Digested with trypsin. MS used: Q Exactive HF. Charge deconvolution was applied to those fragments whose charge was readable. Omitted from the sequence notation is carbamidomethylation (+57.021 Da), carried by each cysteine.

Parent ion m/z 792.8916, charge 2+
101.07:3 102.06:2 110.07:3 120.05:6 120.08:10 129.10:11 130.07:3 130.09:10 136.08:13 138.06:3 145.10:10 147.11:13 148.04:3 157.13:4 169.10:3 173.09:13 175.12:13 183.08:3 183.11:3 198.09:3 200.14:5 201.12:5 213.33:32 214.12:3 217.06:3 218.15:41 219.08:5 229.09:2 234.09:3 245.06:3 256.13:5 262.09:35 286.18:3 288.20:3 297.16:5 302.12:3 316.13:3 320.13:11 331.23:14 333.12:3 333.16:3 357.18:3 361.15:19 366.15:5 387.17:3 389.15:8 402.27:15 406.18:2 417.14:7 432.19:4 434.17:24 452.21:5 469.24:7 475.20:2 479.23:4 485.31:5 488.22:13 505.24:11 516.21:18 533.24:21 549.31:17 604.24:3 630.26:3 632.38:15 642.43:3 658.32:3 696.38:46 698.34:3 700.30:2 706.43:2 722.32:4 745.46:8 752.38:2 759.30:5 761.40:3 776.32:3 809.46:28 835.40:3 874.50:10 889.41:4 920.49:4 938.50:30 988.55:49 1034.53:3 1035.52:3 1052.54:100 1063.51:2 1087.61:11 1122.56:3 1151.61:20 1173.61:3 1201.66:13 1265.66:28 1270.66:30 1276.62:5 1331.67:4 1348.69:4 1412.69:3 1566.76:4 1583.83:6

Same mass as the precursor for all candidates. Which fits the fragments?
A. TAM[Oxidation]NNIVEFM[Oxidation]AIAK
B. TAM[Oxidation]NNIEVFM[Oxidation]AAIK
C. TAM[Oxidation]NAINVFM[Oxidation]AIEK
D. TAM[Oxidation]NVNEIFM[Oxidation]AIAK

D: TAM[Oxidation]NVNEIFM[Oxidation]AIAK.

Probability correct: 0.98
Matched peaks:
m/z 147.11: y1
m/z 218.15: y2
m/z 331.23: y3
m/z 402.27: y4
m/z 549.31: y5
m/z 696.38: y6
m/z 809.46: y7
m/z 938.50: y8
m/z 1052.54: y9
m/z 1151.61: y10
m/z 1265.66: y11
m/z 1412.69: y12
m/z 173.09: b2
m/z 320.13: b3
m/z 434.17: b4
m/z 533.24: b5
m/z 776.32: b7
m/z 889.41: b8
m/z 129.10: y1-18
m/z 130.09: y1-17
m/z 200.14: y2-18
m/z 201.12: y2-17
m/z 485.31: y5-64
m/z 632.38: y6-64
m/z 745.46: y7-64
m/z 874.50: y8-64
m/z 920.49: y8-18
m/z 988.55: y9-64
m/z 1034.53: y9-18
m/z 1035.52: y9-17
m/z 1087.61: y10-64
m/z 1201.66: y11-64
m/z 1348.69: y12-64
m/z 698.34: y12-17^2
m/z 256.13: b3-64
m/z 302.12: b3-18
m/z 417.14: b4-17
m/z 469.24: b5-64
m/z 516.21: b5-17
m/z 630.26: b6-17
m/z 759.30: b7-17
m/z 145.10: a2
m/z 406.18: a4
m/z 505.24: a5
m/z 214.12: int(NV)
m/z 219.08: int(AM[Oxidation])
m/z 234.09: int(M[Oxidation]N-28)
m/z 262.09: int(M[Oxidation]N)
m/z 333.12: int(AM[Oxidation]N)
m/z 357.18: int(NEI)
m/z 361.15: int(M[Oxidation]NV)
m/z 366.15: int(FM[Oxidation]A)
m/z 432.19: int(AM[Oxidation]NV)
m/z 475.20: int(M[Oxidation]NVN)
m/z 479.23: int(IFM[Oxidation]A)
m/z 102.06: imm. E
m/z 120.08: imm. F